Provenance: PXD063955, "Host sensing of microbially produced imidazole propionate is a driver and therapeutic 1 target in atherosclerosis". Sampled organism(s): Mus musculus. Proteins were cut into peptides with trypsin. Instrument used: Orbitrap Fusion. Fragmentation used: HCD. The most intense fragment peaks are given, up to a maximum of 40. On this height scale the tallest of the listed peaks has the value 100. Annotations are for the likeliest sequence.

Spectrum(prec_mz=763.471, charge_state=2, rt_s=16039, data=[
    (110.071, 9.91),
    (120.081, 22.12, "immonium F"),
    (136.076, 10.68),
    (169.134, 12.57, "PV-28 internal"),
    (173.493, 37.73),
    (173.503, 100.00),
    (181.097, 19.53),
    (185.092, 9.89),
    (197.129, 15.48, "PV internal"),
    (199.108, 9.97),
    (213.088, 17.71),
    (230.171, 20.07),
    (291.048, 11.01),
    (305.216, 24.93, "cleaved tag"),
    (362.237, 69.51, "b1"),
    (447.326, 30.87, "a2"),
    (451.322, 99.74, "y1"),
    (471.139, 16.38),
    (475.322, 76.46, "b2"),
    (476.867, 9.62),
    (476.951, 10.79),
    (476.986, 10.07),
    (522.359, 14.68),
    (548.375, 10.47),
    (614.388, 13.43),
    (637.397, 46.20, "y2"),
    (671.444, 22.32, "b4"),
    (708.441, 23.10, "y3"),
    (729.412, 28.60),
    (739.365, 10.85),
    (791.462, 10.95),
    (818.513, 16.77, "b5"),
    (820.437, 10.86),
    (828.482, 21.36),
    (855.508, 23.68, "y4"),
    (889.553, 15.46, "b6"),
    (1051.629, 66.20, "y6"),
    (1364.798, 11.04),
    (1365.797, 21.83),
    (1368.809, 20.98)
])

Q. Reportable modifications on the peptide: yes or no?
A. Yes, it carries a TMTpro tag on the N-terminus and a TMTpro tag on K8.

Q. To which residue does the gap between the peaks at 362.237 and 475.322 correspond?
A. A difference of 113.085 is observed; it matches leucine or isoleucine (L/I), residue mass 113.084.

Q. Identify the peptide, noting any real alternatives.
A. [TMTpro]-GIPVFAWK[TMTpro]
Probability: 99%

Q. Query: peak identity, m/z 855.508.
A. What appears at m/z 855.508 is y4, namely the last 4 residues (FAWK), charge 1+.

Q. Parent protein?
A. Adenosylhomocysteinase (Ahcy, P50247), residues 96 to 103; number of other genes with the same peptide: 2.